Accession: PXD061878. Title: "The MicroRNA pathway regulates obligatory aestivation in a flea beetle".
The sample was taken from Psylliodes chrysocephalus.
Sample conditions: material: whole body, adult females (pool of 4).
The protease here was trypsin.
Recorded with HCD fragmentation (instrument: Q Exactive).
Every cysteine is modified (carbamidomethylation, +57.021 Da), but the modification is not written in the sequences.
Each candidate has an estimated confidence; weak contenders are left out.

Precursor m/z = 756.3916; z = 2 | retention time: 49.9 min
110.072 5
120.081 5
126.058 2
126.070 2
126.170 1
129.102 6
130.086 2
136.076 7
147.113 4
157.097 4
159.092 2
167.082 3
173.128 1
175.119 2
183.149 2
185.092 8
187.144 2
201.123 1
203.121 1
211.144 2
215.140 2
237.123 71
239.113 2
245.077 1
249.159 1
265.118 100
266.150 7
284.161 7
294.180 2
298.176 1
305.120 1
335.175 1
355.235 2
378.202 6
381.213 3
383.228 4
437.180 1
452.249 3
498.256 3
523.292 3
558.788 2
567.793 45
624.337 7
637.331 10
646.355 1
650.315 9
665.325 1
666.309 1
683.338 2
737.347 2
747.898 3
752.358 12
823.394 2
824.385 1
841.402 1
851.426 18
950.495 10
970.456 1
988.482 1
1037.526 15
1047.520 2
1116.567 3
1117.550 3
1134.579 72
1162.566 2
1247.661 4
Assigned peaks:
y1 +K: 147.11
y2 +F: 294.18
y3 +S: 381.21
y4 +A: 452.25
y5 +A: 523.29
y6 +N: 637.33
y7 +D: 752.36
y8 +V: 851.43
y9 +V: 950.50
y10 +S: 1037.53
y11 +P: 1134.58
y11(2+): 567.79
y12 +I: 1247.66
y12(2+): 624.34
b2 +TY: 265.12
b3 +I: 378.20
y1-H2O: 129.10
y1-NH3: 130.09
y11-H2O: 1116.57
y11-NH3: 1117.55
y11-H2O(2+): 558.79
a2: 237.12
int PS-CO: 157.10
int PS-H2O: 167.08
int IP-CO: 183.15
int PS: 185.09
int IP: 211.14
int PSV-H2O: 266.15
int PSV: 284.16
int IPS: 298.18
int PSVV: 383.23
int PSVVD: 498.26
imm(F): 120.08
imm(Y): 136.08
Top hit: TYIPSVVDNAASFK
P(correct): 0.99
Mods: none | Formula: C69H106N16O22 | Precursor mass error: +1.2 ppm | Bonds covered: 12 of 13 | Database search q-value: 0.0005 | Taxon: Psylliodes chrysocephalus | Neutral mass: 1510.769 Da | Order not shown by the fragments: T1-Y2